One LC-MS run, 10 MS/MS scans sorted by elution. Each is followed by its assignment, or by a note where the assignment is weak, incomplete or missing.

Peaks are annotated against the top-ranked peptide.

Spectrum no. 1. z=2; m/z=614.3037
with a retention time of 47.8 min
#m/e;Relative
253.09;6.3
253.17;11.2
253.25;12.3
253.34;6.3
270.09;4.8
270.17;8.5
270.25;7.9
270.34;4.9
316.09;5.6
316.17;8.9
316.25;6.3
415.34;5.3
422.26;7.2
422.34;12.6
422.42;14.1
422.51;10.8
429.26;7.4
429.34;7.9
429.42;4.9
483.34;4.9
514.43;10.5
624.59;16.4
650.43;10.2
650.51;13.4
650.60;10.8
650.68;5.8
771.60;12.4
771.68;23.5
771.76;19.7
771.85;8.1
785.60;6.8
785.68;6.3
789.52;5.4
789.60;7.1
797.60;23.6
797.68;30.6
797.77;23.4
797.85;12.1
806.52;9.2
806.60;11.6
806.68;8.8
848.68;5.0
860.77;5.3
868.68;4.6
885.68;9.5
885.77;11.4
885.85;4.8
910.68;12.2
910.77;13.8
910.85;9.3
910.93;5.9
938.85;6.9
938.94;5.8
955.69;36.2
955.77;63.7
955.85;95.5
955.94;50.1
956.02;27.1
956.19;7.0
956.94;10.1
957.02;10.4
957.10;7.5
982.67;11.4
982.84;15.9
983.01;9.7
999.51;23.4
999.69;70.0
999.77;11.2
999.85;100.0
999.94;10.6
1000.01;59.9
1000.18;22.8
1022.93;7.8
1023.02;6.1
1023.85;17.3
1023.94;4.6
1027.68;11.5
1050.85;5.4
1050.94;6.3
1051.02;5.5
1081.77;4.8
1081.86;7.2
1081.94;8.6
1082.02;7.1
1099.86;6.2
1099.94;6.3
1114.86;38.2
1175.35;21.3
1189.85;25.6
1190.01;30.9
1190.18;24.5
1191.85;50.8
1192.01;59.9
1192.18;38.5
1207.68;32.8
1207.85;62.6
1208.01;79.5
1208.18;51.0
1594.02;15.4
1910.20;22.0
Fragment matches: 422.42 (y3+ +FKK) | 624.59 (y5+ +SD) | 771.68 (y6+ +F) | 885.77 (y7+ +N) | 999.85 (y8+ +N) | 1114.86 (y9+ +D) | 806.60 (b7+) | 1081.94 (b9+ +FK) | 868.68 (y7-NH3+) | 982.67 (y8-NH3+) | 789.60 (b7-NH3+) | 429.34 (a4+)
What it could be:
  LDNNFSDFKK: 80%

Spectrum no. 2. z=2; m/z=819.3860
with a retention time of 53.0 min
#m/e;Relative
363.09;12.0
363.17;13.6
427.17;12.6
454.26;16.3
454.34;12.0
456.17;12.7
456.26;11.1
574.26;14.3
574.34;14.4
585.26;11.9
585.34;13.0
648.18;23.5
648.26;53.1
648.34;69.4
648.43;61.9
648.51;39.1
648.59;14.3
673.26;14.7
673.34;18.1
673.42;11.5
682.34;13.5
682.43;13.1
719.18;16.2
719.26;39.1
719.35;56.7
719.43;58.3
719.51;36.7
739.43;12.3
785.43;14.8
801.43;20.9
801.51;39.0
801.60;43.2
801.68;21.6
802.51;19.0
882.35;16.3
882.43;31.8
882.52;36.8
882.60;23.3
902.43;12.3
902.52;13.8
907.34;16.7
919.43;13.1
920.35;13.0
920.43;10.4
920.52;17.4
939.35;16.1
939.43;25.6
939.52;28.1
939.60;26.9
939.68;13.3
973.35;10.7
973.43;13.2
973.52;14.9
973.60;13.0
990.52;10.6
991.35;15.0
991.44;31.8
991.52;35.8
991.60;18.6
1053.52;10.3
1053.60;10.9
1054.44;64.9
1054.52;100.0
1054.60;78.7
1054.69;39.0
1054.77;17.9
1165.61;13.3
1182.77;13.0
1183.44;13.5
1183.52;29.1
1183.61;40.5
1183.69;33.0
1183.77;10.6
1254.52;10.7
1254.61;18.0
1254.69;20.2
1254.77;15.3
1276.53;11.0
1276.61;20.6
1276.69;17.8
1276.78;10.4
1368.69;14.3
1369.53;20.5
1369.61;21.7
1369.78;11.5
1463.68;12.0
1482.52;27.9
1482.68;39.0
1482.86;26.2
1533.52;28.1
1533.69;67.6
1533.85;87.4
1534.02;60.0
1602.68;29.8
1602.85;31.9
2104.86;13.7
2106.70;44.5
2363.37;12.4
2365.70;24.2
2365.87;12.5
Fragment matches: 363.17 (y3+ +SEK) | 648.34 (y6+ +N(deam)GI) | 719.43 (y7+ +A) | 882.52 (y8+ +Y) | 939.52 (y9+ +G) | 1053.60 (y10+ +N) | 1182.77 (y11+ +E) | 1368.69 (y13+ +DA) | 456.17 (b5+) | 585.34 (b6+ +E) | 919.43 (b9+ +NGY) | 990.52 (b10+ +A) | 1165.61 (y11-NH3+) | 682.34 (b7-NH3+) | 739.43 (b8-NH3+) | 902.52 (b9-NH3+) | 973.52 (b10-NH3+) | 1463.68 (y14-H2O+ or a15+)
What it could be:
  GVIDAENGYAN(deam)GISEK: 85%
Protein: Peptide methionine sulfoxide reductase MsrA (msrA, A0AAE2JTE4)

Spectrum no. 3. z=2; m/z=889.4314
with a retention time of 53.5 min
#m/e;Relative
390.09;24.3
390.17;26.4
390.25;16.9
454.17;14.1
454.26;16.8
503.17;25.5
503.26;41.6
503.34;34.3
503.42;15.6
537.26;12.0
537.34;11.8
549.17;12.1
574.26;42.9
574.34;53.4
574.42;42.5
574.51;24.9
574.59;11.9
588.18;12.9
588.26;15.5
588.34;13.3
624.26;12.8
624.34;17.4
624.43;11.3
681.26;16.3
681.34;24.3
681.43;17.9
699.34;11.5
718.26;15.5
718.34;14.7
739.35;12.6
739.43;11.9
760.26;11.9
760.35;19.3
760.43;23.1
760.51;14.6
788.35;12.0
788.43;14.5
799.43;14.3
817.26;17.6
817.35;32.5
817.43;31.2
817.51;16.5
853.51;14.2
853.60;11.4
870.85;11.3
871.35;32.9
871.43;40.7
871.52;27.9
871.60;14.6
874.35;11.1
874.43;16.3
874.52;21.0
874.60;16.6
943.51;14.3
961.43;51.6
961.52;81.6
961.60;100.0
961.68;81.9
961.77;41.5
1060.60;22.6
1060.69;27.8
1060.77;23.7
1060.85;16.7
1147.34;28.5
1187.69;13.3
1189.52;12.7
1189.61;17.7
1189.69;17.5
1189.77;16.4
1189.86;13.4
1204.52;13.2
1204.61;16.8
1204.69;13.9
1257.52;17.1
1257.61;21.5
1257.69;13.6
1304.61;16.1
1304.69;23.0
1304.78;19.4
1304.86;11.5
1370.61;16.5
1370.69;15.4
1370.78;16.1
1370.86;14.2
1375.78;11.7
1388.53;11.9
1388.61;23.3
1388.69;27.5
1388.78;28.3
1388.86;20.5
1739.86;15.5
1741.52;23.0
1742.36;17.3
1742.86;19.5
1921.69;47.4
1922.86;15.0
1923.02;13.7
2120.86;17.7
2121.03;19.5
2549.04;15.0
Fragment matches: 390.17 (y3+ +TNR) | 503.26 (y4+ +L) | 574.34 (y5+ +A) | 760.43 (y7+ +SV) | 874.52 (y8+ +N) | 961.60 (y9+ +S) | 1060.69 (y10+ +V) | 1189.61 (y11+ +E) | 1304.69 (y12+ +D) | 1375.78 (y13+ +A) | 788.43 (y15++ +AQ(deam)) | 718.26 (b7+) | 817.35 (b8+ +V) | 1204.61 (b12+) | 1388.78 (b14+ +AL) | 943.51 (y9-H2O+) | 799.43 (b8-H2O+) | 1187.69 (b12-NH3+) | 1257.61 (b13-H2O+) | 1370.61 (b14-H2O+)
What it could be:
  TTAQ(deam)ADEVSNSVALTNR: 98%
Protein: FMN-dependent NADH:quinone oxidoreductase (azoR, Q6MUK2)

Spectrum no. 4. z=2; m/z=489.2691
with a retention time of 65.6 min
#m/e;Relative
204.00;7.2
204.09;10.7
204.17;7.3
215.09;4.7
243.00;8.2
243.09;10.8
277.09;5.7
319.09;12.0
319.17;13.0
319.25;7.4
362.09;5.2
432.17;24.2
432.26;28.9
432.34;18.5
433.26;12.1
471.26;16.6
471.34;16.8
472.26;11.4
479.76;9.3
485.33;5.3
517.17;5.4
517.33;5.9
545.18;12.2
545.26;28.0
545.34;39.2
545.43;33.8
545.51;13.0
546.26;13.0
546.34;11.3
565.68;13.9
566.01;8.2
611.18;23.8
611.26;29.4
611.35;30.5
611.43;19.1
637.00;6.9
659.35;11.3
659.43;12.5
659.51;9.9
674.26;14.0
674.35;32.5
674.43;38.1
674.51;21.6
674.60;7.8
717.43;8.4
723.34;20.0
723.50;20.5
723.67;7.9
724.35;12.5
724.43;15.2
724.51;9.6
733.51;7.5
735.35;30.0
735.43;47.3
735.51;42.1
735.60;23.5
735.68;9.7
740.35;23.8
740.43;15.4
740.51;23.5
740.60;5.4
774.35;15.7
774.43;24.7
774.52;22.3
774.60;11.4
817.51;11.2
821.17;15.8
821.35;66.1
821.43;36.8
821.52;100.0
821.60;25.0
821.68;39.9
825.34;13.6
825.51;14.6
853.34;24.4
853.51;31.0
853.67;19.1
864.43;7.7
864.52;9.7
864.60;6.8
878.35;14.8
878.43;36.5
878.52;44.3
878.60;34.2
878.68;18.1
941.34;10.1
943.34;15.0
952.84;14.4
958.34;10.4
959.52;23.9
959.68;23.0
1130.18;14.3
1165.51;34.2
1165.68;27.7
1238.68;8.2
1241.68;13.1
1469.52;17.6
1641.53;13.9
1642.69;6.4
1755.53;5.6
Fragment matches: 204.09 (y2+ +GK) | 319.17 (y3+ +N(deam)) | 432.26 (y4+ +I) | 545.34 (y5+ +I) | 674.43 (y6+ +E) | 821.52 (y7+ +F) | 878.52 (y8+ +G) | 659.43 (b6+) | 774.43 (b7+ +N(deam))
What it could be:
  VGFEIIN(deam)GK: 90%
Protein: Large ribosomal subunit protein uL24 (rplX, Q6MSN6)

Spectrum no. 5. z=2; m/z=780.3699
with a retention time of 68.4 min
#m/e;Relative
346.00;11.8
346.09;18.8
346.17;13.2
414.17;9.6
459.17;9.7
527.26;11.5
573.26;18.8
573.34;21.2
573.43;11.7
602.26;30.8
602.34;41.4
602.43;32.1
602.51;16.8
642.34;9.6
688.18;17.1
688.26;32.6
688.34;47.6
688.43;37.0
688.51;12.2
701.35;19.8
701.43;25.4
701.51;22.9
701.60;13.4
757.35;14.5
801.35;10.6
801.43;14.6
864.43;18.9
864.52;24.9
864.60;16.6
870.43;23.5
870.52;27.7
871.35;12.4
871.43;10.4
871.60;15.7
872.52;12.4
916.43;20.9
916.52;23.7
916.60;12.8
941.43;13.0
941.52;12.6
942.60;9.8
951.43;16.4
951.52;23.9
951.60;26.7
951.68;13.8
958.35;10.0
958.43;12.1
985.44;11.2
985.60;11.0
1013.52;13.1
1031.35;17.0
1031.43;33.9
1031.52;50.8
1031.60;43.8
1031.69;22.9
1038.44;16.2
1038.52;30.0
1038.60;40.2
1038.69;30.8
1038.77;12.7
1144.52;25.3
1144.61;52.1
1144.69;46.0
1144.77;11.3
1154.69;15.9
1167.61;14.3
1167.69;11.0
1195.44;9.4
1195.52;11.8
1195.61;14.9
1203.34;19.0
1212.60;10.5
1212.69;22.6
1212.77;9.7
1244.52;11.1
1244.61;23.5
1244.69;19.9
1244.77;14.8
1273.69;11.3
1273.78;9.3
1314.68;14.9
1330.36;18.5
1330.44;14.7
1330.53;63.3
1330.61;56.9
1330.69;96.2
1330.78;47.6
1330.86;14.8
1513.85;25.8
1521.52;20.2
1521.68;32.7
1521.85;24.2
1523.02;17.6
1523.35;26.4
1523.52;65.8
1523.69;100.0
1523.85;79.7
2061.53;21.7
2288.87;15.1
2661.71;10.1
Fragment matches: 602.34 (y5+) | 701.43 (y6+ +V) | 864.52 (y7+ +Y) | 951.60 (y8+ +S) | 1038.60 (y9+ +S) | 1167.61 (y10+ +E) | 958.43 (b8+) | 941.43 (b8-NH3+)
What it could be:
  YDNESSYVSQLVR: 85%

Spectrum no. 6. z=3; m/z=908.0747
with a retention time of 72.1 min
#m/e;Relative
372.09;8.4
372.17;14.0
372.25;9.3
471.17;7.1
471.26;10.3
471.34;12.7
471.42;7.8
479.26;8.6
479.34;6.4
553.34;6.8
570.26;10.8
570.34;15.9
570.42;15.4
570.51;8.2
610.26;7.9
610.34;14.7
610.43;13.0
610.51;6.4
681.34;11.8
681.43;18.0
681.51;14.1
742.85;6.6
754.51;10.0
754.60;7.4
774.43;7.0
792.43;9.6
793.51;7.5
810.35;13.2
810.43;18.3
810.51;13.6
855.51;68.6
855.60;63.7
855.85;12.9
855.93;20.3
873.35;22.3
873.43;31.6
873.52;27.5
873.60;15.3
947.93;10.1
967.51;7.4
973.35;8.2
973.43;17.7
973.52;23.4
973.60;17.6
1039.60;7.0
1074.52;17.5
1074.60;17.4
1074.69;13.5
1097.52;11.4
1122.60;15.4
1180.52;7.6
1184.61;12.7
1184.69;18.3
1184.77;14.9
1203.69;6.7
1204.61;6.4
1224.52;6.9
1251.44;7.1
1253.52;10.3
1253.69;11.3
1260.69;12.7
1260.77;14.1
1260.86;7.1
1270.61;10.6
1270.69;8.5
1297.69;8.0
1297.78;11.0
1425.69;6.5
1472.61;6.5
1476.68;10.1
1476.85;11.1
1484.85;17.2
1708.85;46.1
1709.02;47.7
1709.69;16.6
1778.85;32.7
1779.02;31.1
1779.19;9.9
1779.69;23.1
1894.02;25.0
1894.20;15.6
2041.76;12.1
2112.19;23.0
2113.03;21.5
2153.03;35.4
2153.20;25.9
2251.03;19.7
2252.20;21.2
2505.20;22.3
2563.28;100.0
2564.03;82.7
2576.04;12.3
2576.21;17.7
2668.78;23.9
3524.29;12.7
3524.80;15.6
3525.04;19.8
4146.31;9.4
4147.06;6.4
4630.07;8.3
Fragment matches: 479.26 (y4+) | 610.34 (y5+ +M) | 681.43 (y6+ +A) | 810.43 (y7+ +E) | 973.52 (y8+ +Y) | 1074.52 (y9+ +T) | 1203.69 (y10+ +E) | 1260.77 (y11+ +G) | 1476.85 (y13+ +SE) | 2153.03 (y21+) | 372.17 (b4+) | 471.34 (b5+ +V) | 570.34 (b6+ +V) | 873.43 (b9+ +TTT) | 2041.76 (b21+) | 1122.60 (b23++ +AM) | 2505.20 (b25+ +NF) | 1253.52 (b25++) | 2576.21 (b26+ +A) | 792.43 (y7-H2O+) | 553.34 (b6-NH3+) | 754.51 (b8-H2O+) | 855.51 (b9-H2O+) | 947.93 (b20-H2O++) | 1204.61 (y10+ isotope)
What it could be:
  (cam)-TGGVVVTTTGDGGSSEGETYEAMNFAK: 70%

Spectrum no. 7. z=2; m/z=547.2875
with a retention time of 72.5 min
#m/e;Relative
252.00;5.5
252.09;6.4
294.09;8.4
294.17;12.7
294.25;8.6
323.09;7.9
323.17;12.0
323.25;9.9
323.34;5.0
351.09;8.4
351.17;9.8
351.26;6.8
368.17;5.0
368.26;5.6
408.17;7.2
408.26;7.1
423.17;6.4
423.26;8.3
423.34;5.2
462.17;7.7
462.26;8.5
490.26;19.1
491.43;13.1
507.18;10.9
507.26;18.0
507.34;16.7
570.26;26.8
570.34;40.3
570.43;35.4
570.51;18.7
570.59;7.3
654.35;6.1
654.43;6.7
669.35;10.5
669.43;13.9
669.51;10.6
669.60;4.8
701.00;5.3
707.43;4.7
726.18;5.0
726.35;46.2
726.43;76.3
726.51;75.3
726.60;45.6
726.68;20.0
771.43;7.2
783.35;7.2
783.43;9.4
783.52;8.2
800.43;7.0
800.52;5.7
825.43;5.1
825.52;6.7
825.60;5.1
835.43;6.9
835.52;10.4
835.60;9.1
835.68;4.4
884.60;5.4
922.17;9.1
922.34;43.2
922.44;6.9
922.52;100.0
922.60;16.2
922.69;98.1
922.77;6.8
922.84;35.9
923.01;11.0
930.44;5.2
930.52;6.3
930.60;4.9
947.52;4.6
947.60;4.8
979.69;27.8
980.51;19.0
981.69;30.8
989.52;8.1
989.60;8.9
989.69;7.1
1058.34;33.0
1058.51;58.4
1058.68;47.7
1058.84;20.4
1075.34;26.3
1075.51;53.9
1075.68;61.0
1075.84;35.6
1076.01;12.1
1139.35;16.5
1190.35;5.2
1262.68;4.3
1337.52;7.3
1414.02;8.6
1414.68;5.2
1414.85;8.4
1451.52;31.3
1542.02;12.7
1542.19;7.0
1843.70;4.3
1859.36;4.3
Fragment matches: 294.17 (y2+ +FK) | 423.26 (y3+ +E) | 570.34 (y4+ +F) | 669.43 (y5+ +V) | 726.43 (y6+ +G) | 825.52 (y7+ +V) | 922.52 (y8+ +P) | 462.17 (y8++) | 979.69 (y9+ +G) | 490.26 (y9++) | 368.26 (b4+) | 800.43 (b8+) | 947.60 (b9+ +F) | 252.09 (b3-NH3+) | 351.17 (b4-NH3+) | 408.17 (b5-NH3+) | 507.26 (b6-NH3+) | 654.43 (b7-NH3+) | 783.43 (b8-NH3+) | 930.52 (b9-NH3+) | 980.51 (y9+ isotope)
What it could be:
  NGPVGVFEFK: 90%
Protein: Phosphoglycerate kinase (pgk, P62415)

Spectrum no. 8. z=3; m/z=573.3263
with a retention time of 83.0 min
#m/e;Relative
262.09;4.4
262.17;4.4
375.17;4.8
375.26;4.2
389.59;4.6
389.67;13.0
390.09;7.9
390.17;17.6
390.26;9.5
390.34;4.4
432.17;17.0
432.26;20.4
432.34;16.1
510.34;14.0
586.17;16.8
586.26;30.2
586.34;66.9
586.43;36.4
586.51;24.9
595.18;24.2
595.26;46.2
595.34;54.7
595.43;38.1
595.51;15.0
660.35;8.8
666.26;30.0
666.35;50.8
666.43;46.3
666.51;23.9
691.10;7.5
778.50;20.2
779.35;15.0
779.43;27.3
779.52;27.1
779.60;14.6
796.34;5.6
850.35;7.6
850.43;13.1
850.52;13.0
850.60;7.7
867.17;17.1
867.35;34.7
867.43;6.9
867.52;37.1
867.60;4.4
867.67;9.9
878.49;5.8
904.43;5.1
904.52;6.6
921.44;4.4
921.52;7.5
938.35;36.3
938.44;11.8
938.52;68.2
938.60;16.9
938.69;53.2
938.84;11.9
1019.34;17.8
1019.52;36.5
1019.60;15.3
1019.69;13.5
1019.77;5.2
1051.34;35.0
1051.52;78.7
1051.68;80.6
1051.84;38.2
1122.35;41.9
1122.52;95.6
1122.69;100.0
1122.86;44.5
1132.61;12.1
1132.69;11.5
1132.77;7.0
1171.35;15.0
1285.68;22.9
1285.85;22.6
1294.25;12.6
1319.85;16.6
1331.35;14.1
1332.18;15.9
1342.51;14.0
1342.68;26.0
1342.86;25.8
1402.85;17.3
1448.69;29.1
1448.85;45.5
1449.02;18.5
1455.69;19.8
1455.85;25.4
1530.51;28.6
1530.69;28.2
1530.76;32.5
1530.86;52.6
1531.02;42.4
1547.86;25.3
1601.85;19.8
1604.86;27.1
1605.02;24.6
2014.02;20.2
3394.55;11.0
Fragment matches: 390.17 (y4+) | 586.34 (y6+ +PV) | 1319.85 (y12+) | 660.35 (y12++) | 1448.85 (y13+ +E) | 1547.86 (y14+ +V) | 1604.86 (y15+ +G) | 778.50 (b7+) | 389.67 (b7++) | 1019.52 (b9+ +IQ) | 510.34 (b9++) | 1132.61 (b10+ +I) | 595.18 (y11-H2O++ or y11-NH3++)
What it could be:
  LGVEIEHIQIPVSAGR: 50%

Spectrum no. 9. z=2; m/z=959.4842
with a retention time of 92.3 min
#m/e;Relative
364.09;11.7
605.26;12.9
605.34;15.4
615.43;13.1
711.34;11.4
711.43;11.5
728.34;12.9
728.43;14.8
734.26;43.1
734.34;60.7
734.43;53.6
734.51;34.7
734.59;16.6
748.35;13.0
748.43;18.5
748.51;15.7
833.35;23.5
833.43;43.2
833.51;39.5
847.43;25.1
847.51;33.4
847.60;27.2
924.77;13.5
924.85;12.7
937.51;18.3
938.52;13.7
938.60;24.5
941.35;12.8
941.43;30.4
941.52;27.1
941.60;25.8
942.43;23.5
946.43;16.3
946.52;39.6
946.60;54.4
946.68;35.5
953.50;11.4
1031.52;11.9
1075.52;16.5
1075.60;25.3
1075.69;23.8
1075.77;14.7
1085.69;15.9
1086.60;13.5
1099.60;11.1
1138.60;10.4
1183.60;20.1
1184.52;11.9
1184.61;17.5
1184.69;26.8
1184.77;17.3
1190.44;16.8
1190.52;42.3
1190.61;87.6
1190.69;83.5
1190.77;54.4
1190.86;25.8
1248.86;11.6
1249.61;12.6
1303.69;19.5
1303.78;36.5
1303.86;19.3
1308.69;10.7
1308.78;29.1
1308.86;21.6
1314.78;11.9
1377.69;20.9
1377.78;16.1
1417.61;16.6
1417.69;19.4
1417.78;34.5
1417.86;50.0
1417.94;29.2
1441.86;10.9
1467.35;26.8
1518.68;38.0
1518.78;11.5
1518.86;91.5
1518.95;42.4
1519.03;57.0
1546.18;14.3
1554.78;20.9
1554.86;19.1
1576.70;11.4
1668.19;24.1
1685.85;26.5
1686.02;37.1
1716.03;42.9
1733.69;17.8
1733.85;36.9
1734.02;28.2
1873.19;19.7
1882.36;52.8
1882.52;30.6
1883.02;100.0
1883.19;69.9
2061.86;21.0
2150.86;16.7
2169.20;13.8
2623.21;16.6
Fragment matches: nothing assigned
What it could be: no reliable match

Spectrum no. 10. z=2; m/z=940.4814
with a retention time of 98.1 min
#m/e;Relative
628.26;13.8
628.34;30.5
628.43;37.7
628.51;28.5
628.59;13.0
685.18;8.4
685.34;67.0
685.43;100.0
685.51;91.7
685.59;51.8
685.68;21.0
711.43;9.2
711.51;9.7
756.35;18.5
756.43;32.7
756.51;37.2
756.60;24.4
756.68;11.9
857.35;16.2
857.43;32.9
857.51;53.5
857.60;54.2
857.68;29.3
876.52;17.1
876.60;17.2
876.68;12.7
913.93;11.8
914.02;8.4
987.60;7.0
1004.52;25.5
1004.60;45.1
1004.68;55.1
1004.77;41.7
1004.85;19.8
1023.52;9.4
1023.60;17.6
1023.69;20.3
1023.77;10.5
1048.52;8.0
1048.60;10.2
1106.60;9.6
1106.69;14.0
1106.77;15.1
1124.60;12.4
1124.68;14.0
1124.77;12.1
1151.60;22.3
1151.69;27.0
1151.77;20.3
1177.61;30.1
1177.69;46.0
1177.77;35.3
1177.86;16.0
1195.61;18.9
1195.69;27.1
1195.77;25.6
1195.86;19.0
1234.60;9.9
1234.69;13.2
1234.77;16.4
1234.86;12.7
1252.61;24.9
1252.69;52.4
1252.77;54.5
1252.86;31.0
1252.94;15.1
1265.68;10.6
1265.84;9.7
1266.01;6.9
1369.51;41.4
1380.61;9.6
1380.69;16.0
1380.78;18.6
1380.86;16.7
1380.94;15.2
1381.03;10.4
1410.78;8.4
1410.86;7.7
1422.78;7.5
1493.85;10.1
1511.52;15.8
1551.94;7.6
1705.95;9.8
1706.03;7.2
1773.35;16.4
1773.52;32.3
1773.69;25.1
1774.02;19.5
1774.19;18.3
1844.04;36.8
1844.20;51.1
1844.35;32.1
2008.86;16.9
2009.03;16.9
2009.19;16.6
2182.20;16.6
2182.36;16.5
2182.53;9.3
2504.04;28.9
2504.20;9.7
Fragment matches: 685.43 (y6+) | 756.51 (y7+ +A) | 857.60 (y8+ +T) | 1004.68 (y9+ +F) | 1151.69 (y10+ +F) | 1252.77 (y11+ +T) | 1380.78 (y12+ +Q) | 1493.85 (y13+ +L) | 876.60 (b8+) | 1023.69 (b9+ +F) | 1124.68 (b10+ +T) | 1195.69 (b11+ +A) | 1705.95 (b16+) | 987.60 (y9-NH3+) | 711.51 (b7-H2O+) | 1106.77 (b10-H2O+) | 1177.69 (b11-H2O+) | 628.26 (y5+ or b6+) | 1234.60 (b12-H2O+ or y11-H2O+)
What it could be:
  DTLGLQTFFTAGPQEVR: 90%
Protein: Ribosome-binding ATPase YchF (ychF, A0AAE2JSX9)

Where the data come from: Species listed for the study: Mycoplasmoides genitalium G37 and Mycoplasma mycoides subsp. capri str. GM12. The study tests whether the surface protein hexosylation system, which uses hexoses cleaved from exogenous oligosaccharides, is conserved in minimal-genome mycoplasmas, including the synthetic minimal bacterium JCVI-Syn3A. Membrane-enriched proteins were digested and analysed by LC-MS/MS to find hexosylated peptides and sites. The digest was prepared with trypsin. Instrument for these spectra: LTQ Orbitrap Velos Pro. Expect fragment mass errors of up to 0.5 m/z.